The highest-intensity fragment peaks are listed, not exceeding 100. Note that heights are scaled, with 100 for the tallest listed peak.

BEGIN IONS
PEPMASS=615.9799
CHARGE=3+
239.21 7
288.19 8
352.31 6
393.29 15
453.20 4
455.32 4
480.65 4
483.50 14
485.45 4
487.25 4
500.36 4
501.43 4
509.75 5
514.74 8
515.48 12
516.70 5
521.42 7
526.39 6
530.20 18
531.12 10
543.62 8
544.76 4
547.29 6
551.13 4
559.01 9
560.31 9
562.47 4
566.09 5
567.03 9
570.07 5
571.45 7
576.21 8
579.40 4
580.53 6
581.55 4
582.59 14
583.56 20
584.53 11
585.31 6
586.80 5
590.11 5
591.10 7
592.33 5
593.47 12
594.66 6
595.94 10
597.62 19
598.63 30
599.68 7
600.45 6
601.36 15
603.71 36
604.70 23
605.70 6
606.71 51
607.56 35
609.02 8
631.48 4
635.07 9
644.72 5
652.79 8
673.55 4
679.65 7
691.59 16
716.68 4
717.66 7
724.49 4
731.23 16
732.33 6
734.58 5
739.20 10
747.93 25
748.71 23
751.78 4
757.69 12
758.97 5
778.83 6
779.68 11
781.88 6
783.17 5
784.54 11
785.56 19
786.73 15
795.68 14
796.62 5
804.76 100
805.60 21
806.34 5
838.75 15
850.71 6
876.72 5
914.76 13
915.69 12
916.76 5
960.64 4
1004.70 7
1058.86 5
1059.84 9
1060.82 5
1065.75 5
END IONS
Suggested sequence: THLLTNDHENQPLWK
ID confidence: secure
Mods: none
Calculated mass: 1844.9169 Da
Error: +0.5 ppm
Intensity explained: 22%
Bonds covered: 8 of 14
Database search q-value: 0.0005
Protein match: SAC domain-containing protein (SELMODRAFT_173342, D8RQA4)
Measured neutral mass: 1844.918 Da
Order taken from the database: T1-H2, T5-D7, N10-Q11, P12-L13, W14-K15
Assignments: 239.21 = b2, 352.31 = b3, 543.62 = y4, 691.59 = y11++, 739.20 = y12-H2O++, 747.93 = y12++, 757.69 = b13++, 785.56 = y6, 795.68 = b7, 796.62 = b7 isotope, 804.76 = y13++, 914.76 = y7

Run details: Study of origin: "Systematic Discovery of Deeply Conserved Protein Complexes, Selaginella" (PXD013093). This sample is of Selaginella moellendorffii origin. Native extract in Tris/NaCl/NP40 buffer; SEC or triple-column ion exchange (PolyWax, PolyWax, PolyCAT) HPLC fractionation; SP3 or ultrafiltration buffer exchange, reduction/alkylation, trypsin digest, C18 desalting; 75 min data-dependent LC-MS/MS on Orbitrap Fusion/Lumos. Sample details: run type: fraction series; material: green tissue; extract: native protein extract, size exclusion chromatography; fraction: SEC fraction 20. The proteins were cleaved with trypsin. The data come from Orbitrap Fusion Lumos. Expect fragment mass errors of up to 0.5 m/z.